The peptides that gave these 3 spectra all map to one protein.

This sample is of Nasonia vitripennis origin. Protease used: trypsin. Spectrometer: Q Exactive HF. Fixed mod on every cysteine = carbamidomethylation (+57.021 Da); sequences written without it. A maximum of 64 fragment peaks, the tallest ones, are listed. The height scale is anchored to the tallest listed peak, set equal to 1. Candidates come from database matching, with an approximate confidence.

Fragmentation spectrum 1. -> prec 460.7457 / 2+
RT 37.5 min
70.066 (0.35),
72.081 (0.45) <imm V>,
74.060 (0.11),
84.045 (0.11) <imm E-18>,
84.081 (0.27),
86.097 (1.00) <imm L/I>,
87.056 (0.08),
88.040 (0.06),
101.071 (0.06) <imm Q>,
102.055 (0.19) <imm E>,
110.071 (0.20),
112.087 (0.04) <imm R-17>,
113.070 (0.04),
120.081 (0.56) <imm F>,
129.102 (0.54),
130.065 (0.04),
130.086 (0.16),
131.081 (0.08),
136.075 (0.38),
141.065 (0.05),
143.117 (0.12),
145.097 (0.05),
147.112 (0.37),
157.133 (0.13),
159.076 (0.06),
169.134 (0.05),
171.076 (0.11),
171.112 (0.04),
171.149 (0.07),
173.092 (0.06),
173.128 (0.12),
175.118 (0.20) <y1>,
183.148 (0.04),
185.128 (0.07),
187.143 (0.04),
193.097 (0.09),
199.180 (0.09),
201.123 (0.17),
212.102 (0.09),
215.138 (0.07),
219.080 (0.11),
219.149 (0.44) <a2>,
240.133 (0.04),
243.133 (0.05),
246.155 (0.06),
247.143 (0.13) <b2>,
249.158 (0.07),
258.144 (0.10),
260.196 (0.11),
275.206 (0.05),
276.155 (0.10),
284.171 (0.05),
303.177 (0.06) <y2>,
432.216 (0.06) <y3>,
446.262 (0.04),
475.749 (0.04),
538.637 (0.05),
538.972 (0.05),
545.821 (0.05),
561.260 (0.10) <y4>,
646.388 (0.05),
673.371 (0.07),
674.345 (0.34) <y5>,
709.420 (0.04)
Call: FVLEEQR
Match confidence: secure

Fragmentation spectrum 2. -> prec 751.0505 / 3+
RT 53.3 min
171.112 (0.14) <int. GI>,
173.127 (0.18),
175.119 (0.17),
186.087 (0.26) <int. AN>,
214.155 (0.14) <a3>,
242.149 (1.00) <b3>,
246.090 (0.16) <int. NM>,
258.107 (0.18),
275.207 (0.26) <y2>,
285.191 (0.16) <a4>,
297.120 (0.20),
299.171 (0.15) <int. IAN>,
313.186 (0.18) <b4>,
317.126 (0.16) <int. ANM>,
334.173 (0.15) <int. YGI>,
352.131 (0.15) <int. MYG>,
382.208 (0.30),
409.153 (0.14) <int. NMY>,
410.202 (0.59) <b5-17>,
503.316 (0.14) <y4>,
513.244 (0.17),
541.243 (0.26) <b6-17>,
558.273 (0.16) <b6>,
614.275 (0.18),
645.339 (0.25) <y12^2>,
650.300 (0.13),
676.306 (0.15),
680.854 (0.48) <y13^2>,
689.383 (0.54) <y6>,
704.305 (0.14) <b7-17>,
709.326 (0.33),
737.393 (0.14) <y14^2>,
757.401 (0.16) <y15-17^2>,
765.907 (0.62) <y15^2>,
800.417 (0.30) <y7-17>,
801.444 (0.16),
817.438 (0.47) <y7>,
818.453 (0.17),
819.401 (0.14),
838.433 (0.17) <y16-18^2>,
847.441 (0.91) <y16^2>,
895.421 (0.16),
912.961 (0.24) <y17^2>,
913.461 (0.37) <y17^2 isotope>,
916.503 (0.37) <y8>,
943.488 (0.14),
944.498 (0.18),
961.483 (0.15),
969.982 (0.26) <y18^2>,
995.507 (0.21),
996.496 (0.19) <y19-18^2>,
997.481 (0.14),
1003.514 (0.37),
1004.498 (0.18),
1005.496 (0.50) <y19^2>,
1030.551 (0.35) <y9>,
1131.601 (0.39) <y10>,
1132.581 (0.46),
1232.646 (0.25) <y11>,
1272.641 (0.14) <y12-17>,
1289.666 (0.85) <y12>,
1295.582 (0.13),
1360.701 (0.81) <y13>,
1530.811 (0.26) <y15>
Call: AGIANMYGIAGTTNVQGEEVKK
Match confidence: secure

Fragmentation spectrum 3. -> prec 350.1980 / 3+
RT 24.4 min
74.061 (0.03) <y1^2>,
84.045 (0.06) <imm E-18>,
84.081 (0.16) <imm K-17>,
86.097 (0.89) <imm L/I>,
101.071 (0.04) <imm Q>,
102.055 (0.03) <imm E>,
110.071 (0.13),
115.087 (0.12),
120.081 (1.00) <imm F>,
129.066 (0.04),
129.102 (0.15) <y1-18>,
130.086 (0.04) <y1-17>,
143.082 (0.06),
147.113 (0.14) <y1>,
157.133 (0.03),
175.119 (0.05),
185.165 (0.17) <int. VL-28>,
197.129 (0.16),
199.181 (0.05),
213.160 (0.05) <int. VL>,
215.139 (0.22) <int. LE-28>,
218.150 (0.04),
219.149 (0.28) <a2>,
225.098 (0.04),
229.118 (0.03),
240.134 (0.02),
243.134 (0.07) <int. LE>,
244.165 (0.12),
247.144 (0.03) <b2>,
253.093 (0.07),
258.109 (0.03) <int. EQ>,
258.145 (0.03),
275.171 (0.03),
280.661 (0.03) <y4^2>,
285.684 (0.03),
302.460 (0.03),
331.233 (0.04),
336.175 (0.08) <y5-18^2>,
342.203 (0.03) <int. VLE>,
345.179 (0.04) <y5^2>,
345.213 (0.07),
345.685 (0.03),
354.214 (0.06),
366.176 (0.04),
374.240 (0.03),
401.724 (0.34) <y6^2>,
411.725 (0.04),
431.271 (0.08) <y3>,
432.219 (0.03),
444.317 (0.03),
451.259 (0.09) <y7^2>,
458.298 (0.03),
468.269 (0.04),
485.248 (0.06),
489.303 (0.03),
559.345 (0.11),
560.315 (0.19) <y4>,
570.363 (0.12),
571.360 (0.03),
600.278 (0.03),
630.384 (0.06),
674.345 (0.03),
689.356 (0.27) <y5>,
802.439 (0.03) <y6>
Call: FVLEEQRK
Match confidence: probable

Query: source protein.
Fructose-1,6-bisphosphatase isozyme 2 (100114529, A0A7M7IPB6).

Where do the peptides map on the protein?
FVLEEQR (18-24), FVLEEQRK (18-25), AGIANMYGIAGTTNVQGEEVKK (54-75).

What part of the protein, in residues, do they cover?
30/338 residues (9%).